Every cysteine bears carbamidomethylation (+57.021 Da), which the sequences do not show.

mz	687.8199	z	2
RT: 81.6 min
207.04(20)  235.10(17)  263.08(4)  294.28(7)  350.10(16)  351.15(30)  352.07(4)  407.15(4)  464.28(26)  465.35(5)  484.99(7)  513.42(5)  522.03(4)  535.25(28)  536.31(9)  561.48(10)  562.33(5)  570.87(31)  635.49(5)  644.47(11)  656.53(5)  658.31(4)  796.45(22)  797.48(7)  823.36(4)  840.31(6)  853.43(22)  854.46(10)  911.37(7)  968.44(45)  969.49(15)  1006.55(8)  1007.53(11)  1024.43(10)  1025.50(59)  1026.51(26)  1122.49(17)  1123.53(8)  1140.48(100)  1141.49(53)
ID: SFDGN[Deamidated]GNFALGFK (prob. 98%)
Theoretical neutral mass: 1373.6252 Da
Matched intensity: 94%
Bond coverage: 10 of 12
Source protein: Large ribosomal subunit protein uL5 (rplE, Q601K2)
Location: 121-133
Organism: Mesomycoplasma hyopneumoniae
Precursor neutral mass: 1373.625 Da
Residues whose order the peaks leave open: N7-F8, F12-K13
Fragment matches: a_2 (207.04), b_2 (235.10), y_2 (294.28), b_3 (350.10), y_3 (351.15), y_3 isotope (352.07), b_4 (407.15), y_4 (464.28), y_4 isotope (465.35), y_9 2+ (484.99), y_10 2+ (513.42), b_5 (522.03), y_5 (535.25), y_5 isotope (536.31), y_11 2+ (570.87), y_12 2+ (644.47), y_7 (796.45), y_7 isotope (797.48), b_8-NH3 (823.36), b_8 (840.31), y_8 (853.43), y_8 isotope (854.46), b_9 (911.37), y_9 (968.44), y_9 isotope (969.49), b_10-H2O (1006.55), b_10-NH3 or y_10-H2O (1007.53), b_10 (1024.43), y_10 (1025.50), y_10 isotope (1026.51), y_11-H2O (1122.49), y_11 (1140.48), y_11 isotope (1141.49)

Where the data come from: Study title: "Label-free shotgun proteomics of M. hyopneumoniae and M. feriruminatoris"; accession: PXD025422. The study covers Mesomycoplasma hyopneumoniae 232 and Mycoplasma feriruminatoris. Sample details: strain: 232; material: cells; medium: Hayflick medium without glucose with 0.5% sodium pyruvate; time: 48 h growth. The digestion used trypsin. Precursors were fragmented using CID; instrument: LTQ Orbitrap Velos. Fragment tolerance: 0.5 m/z.